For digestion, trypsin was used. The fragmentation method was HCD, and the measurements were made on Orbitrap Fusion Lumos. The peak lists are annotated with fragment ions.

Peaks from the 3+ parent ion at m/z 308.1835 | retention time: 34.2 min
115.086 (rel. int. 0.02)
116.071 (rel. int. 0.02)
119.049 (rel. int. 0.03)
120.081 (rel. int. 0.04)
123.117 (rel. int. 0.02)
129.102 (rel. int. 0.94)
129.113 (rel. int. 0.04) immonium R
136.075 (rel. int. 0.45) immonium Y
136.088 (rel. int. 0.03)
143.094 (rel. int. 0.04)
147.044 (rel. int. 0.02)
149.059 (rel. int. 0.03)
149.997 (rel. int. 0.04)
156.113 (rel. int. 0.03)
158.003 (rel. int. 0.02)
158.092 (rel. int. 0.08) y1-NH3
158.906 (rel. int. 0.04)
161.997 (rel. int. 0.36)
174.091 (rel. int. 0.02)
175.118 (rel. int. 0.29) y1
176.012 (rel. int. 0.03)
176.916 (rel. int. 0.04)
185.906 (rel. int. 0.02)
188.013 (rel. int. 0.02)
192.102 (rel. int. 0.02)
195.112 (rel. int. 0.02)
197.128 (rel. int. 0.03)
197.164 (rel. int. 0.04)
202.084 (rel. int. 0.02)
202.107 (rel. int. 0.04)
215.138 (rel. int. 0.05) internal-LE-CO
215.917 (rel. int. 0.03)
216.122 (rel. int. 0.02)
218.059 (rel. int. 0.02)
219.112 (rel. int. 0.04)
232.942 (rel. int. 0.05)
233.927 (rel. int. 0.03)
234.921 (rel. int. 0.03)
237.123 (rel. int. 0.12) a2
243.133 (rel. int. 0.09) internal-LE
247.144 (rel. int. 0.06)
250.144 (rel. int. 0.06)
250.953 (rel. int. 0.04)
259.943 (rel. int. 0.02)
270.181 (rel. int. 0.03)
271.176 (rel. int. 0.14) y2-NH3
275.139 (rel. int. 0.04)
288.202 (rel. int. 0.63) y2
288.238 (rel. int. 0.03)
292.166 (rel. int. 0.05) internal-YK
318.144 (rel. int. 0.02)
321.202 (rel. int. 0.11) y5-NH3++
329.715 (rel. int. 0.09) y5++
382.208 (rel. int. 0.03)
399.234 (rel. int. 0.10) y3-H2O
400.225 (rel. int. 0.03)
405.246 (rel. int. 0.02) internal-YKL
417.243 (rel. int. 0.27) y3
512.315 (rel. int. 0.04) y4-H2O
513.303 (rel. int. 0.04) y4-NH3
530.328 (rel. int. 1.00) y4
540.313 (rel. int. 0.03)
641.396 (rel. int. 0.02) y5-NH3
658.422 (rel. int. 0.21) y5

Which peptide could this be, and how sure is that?
TYKLEIR, probability 0.99

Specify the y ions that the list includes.
y1, y2, y3, y4 and y5.